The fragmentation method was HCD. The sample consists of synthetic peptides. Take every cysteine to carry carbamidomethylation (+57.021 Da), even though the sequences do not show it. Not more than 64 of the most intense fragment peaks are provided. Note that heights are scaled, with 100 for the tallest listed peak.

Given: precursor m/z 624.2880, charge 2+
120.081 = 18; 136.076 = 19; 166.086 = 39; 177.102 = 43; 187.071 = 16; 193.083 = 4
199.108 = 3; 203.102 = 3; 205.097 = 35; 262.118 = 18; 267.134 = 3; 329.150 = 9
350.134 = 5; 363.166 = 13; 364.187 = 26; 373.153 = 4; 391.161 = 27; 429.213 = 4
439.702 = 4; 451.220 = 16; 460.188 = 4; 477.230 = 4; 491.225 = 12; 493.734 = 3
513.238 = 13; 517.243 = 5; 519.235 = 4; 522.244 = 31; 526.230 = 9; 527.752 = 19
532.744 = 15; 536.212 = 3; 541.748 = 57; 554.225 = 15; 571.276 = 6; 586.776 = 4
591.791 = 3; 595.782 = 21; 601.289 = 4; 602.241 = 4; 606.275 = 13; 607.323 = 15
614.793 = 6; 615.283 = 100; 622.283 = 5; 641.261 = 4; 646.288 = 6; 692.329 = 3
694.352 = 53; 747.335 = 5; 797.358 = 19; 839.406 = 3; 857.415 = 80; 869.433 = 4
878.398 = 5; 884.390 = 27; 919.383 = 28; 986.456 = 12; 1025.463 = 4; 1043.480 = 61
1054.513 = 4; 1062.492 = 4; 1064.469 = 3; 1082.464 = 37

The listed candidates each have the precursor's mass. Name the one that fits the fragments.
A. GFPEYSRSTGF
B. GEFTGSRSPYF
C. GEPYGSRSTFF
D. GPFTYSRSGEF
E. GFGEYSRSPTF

E, i.e. GFGEYSRSPTF. b and y ions with a match: 8 for A, 6 for B, 5 for C, 4 for D and 22 for E.

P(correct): 99%
Fragment matches: {"Imm-F": 120.081, "Imm-Y": 136.076, "y1": 166.086, "a2": 177.102, "internal GE": 187.071, "internal PT": 199.108, "b2": 205.097, "b3": 262.118, "y2": 267.134, "internal GEY": 350.134, "a4": 363.166, "y3": 364.187, "b4-H2O": 373.153, "b4": 391.161, "y7²⁺": 429.213, "y4": 451.220, "b9²⁺": 491.225, "y8²⁺": 493.734, "y9-H2O²⁺": 513.238, "y9²⁺": 522.244, "a5": 526.230, "b10-H2O²⁺": 532.744, "b5-H2O": 536.212, "b10²⁺": 541.748, "b5": 554.225, "y10-H2O²⁺": 586.776, "y10²⁺": 595.782, "y5": 607.323, "precursor-H2O²⁺": 615.283, "b6": 641.261, "y6": 694.352, "b7": 797.358, "y7-H2O": 839.406, "y7": 857.415, "b8": 884.390, "y8": 986.456, "y9-H2O": 1025.463, "y9": 1043.480}